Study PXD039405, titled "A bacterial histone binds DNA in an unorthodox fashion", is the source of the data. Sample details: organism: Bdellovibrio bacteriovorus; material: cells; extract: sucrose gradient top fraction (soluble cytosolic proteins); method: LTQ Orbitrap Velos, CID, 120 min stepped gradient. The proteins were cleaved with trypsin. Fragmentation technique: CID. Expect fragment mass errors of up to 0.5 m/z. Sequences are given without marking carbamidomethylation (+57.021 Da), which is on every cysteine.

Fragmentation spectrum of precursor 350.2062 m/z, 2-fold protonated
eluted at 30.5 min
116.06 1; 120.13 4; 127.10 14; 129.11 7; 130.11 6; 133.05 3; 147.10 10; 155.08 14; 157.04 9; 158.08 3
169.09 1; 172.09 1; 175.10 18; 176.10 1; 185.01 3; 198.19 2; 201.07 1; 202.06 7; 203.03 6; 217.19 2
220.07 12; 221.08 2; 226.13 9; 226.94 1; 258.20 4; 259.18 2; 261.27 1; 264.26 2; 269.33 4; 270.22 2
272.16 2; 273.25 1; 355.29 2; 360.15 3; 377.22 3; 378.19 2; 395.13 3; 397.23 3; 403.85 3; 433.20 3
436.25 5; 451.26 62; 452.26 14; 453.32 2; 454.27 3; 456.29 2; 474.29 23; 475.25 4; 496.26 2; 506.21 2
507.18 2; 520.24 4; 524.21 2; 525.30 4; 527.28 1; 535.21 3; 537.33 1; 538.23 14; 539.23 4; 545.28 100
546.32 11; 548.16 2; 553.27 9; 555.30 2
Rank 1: GPAEVVK (prob. 95%)
Mods: none; Monoisotopic mass: 698.3963 Da; Matched intensity: 48%; Bonds covered: 4 of 6; From protein: Large ribosomal subunit protein bL21 (rplU, Q6MGS3); Position in protein: 141-147; Neutral mass: 698.398 Da
Marked peaks: y1+ 147.10, y4+ 474.29, y5+ 545.28, b2+ 155.08, b3+ 226.13, b5+ 454.27, b6+ 553.27, y1-H2O+ 129.11, y4-H2O+ 456.29, b5-H2O+ 436.25, b6-H2O+ 535.21, a2+ 127.10, a6+ 525.30, y4+ iso1 475.25, y5+ iso1 546.32